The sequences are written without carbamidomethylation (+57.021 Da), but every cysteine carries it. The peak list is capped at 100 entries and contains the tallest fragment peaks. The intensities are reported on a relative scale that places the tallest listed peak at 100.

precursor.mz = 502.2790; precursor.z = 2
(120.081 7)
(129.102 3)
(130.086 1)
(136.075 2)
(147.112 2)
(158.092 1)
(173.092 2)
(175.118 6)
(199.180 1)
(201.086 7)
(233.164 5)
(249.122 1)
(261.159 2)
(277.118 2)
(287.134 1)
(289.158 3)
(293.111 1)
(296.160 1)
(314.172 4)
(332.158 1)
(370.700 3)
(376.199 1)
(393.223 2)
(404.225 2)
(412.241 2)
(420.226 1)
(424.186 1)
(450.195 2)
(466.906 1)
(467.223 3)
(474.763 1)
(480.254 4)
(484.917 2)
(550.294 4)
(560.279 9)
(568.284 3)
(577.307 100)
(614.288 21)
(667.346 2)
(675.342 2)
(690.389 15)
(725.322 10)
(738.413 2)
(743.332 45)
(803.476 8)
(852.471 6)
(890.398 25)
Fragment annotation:
ion	m/z
y(1)	175.118
y(3)	393.223
y(4)	480.254
y(5)	577.307
y(5)++	289.158
y(6)	690.389
y(7)	803.476
b(2)	201.086
b(3)	314.172
y(1)-NH3	158.092
y(3)-NH3	376.199
y(5)-NH3	560.279
b(3)-H2O	296.160
a(2)	173.092
internal-PSF	332.158
imm. F	120.081
Possible sequences:
  EALIPSFAR (secure)
PTMs: none
Formula: C46H74N12O13
Calculated monoisotopic mass: 1002.5498 Da
Share of listed intensity explained: 52%
Cleavages seen: 6 of 8
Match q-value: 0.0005
Measured neutral mass: 1002.543 Da
Order not fixed by the main ion series: E1-A2, F7-A8
Probably mixed in: LFEFYER (2+), giving b(2) 261.159, y(3) 467.223, y(4) 614.288, y(5) 743.332, y(6) 890.398

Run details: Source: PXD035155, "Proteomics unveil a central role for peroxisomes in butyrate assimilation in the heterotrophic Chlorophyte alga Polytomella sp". The sample was prepared from Polytomella sp. SAG 198.80. The sample was digested using trypsin. Acquisition was done on Q Exactive HF.